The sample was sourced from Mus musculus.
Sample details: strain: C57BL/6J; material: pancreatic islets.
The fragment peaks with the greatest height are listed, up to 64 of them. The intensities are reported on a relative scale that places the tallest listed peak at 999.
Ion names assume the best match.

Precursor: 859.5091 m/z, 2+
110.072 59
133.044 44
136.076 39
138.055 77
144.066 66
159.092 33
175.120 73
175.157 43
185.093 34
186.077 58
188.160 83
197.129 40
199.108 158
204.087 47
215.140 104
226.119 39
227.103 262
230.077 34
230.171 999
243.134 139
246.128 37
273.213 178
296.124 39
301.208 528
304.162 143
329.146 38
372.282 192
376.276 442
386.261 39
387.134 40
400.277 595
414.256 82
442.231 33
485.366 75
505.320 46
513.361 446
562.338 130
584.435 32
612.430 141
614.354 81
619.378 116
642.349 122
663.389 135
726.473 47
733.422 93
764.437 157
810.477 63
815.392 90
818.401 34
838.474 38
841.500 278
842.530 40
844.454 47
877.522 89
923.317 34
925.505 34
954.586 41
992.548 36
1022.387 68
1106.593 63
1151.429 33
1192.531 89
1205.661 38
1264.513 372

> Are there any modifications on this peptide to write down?
Yes, a TMT 6/10/11-plex tag on the N-terminus, deamidation on N6 and a TMT 6/10/11-plex tag on K12.

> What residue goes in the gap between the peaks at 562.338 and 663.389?
Difference 101.051, in line with threonine (T) (residue mass 101.048).

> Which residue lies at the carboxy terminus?
The residue is lysine (K).

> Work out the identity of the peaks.
mz,ion
376.276,y1 +K[TMT6plex]
505.320,y2 +E
562.338,y3 +G
663.389,y4 +T
764.437,y5 +T
877.522,y6 +I
992.548,y7 +N[Deamidated]
1106.593,y8 +N
1205.661,y9 +V
301.208,b1 +[TMT6plex]-A
400.277,b2 +V
513.361,b3 +L
612.430,b4 +V
726.473,b5 +N
841.500,b6 +N[Deamidated]
954.586,b7 +I
273.213,a1
372.282,a2
485.366,a3
584.435,a4
197.129,int. IT-H2O
215.140,int. IT
230.077,int. NN[Deamidated]
329.146,int. VNN[Deamidated]
442.231,int. LVNN[Deamidated]
230.171,tag ion

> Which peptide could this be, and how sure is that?
[TMT6plex]-AVLVNN[Deamidated]ITTGEK[TMT6plex]
Estimated confidence: 99%
Alternative assignments: none found

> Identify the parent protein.
Golgi membrane protein 1 (Golm1, Q91XA2), residues 104 to 115.

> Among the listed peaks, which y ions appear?
y1, y2, y3, y4, y5, y6, y7, y8 and y9.